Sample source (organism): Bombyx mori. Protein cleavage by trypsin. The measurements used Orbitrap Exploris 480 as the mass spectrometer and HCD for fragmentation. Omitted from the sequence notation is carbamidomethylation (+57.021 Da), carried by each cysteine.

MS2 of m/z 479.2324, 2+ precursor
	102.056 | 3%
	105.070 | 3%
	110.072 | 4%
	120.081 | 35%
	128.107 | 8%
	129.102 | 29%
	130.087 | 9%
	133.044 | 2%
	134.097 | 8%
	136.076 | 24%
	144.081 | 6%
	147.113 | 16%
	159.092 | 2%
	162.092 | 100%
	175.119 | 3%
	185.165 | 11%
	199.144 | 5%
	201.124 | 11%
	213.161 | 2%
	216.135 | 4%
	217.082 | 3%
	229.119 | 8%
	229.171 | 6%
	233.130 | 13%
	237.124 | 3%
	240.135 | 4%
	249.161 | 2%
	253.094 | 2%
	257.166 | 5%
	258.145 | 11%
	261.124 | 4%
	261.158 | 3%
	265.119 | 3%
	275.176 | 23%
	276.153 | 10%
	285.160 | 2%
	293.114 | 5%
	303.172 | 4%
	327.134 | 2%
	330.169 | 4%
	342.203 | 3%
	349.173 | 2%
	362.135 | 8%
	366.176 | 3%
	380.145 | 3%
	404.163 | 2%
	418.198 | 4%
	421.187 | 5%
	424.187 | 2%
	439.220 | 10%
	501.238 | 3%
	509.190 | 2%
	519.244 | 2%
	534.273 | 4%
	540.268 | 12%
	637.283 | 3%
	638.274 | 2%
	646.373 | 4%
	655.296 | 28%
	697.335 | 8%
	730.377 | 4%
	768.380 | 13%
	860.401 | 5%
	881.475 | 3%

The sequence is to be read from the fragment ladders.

Precursor m/z = 479.2324, charge = 2+, neutral mass = 956.450 Da.

In the y series, reading runs from the C-terminus and begins at water plus a proton (19.018):
y1 147.113: +128.095 = K
y2 276.153: +129.040 = E
y3 439.220: +163.067 = Y
y4 540.268: +101.048 = T
y5 655.296: +115.028 = D
y6 768.380: +113.084 = L/I
Between the last y ion and the whole peptide (MH+): 189.08 = F with the terminal +42.01

b ions read from the N-terminal end; the starting point is a proton (1.007):
b ion 303.172: +302.165 = a gap, not read here
b ion 418.198: +115.026 = D
b ion 519.244: +101.046 = T
Last b ion to MH+ minus water: 420.20 = a gap, not read here

For the matched peptide, (+42.01)-FLDTYEK, the calculated mass is 956.449 Da. The mass differences alone cannot distinguish L from I.

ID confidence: strong
Peak assignments: immonium E 102.056, immonium F 120.081, y1-H2O+ 129.102, y1-NH3+ 130.087, immonium Y 136.076, y1+ 147.113, a1+ 162.092, int(LD-CO) 201.124, int(DT) 217.082, int(LD) 229.119, int(TY-CO) 237.124, y2-H2O+ 258.145, int(TY) 265.119, a2+ 275.176, y2+ 276.153, b2-H2O+ 285.160, int(YE) 293.114, b2+ 303.172, int(LDT) 330.169, int(DTY-H2O) 362.135, int(DTY) 380.145, b3+ 418.198, y3+ 439.220, b4-H2O+ 501.238, int(DTYE) 509.190, b4+ 519.244, y4+ 540.268, y5-H2O+ 637.283, y5-NH3+ 638.274, y5+ 655.296, y6+ 768.380